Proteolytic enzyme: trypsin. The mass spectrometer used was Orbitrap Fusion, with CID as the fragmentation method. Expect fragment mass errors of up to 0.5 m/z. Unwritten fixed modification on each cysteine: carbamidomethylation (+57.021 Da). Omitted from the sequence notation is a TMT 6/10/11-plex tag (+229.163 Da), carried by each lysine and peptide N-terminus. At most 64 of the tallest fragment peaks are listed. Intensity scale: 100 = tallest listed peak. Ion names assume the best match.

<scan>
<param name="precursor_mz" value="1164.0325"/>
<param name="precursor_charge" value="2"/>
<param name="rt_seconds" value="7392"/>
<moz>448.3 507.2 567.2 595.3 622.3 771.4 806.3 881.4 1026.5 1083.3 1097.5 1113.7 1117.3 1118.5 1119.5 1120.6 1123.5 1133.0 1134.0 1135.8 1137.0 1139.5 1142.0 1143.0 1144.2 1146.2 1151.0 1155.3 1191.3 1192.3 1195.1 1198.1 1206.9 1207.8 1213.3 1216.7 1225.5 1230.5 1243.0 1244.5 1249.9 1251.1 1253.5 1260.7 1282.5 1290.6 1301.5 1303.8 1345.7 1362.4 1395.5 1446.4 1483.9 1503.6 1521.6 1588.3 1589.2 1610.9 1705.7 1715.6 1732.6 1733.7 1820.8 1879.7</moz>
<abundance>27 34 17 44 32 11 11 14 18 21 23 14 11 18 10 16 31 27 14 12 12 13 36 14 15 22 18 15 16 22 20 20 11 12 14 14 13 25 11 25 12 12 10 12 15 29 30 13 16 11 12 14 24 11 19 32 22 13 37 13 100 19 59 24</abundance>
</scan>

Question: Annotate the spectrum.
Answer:
y4+: 507.2
y5+: 622.3
y8+: 881.4
y10+: 1083.3
y11+: 1230.5
y12+: 1301.5
y14+: 1521.6
y16+: 1732.6
y17+: 1879.7
b2+: 448.3
b3+: 595.3
b7+: 1026.5
b8+: 1097.5
b9+: 1244.5
b10+: 1345.7
b14+: 1705.7
b15+: 1820.8
y16-NH3+: 1715.6
a3+: 567.2
y7-H2O+ or b5+: 806.3
y14-H2O+ or b12+: 1503.6
y16+ iso1: 1733.7

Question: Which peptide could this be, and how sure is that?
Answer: AFFPNGYAFTTGSDDATCR
Chance of being right: 99%